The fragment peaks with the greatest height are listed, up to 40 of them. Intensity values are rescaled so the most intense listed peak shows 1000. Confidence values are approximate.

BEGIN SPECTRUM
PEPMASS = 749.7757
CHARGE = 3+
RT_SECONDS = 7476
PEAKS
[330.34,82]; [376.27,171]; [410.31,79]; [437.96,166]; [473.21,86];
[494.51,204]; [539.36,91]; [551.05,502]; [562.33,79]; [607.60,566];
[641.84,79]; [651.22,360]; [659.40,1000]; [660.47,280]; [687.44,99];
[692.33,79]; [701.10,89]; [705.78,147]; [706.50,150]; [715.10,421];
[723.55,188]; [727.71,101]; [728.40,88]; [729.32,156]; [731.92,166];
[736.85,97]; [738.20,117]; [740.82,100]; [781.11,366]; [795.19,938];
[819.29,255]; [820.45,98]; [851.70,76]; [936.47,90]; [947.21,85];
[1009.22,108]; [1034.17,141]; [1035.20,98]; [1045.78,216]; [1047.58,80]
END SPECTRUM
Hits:
#1 (+229.16)-SK(+229.16)AELLLSQC(+57.02)PWK(+229.16): almost certain, 99%
Modified residues: a TMT 6/10/11-plex tag on the N-terminus, a TMT 6/10/11-plex tag on K2, carbamidomethylation on C10 and a TMT 6/10/11-plex tag on K13
Elemental formula: C94[13C]12H174N21[15N]3O26S
Monoisotopic mass: 2246.3065 Da
Error: -0.6 ppm
Matched intensity: 68%
Backbone bonds with an ion: 9 of 12
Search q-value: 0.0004
Protein: Pre-mRNA-processing factor 40 homolog B (PRPF40B, Q6NWY9)
Residues: 128-140
Species: Homo sapiens
Precursor neutral mass: 2246.305 Da
Order not fixed by the main ion series: S1-E4
Labelled peaks: [(376.27, "y1 +K(+229.16)"), (562.33, "y2 +W"), (659.40, "y3 +P"), (330.34, "y3 2+"), (819.29, "y4 +C(+57.02)"), (410.31, "y4 2+"), (947.21, "y5 +Q"), (687.44, "y9 2+"), (437.96, "b4 2+"), (494.51, "b5 2+ +L"), (551.05, "b6 2+ +L"), (607.60, "b7 2+ +L"), (651.22, "b8 2+ +S"), (715.10, "b9 2+ +Q"), (795.19, "b10 2+ +C(+57.02)"), (936.47, "b12 2+ +PW"), (728.40, "b3-NH3"), (641.84, "b8-H2O 2+"), (660.47, "y3 isotope"), (820.45, "y4 isotope")]

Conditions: This one is from Homo sapiens. The sample: run type: fraction series; material: hiPSC-derived pancreatic endocrine cells and adult pancreatic islets (mixed in TMT pool); extract: basic pH reversed-phase peptide fraction. Digest: trypsin. The spectra come from Orbitrap Fusion, and fragmentation was by CID. Fragments were measured at unit resolution, so match them within 0.5 m/z.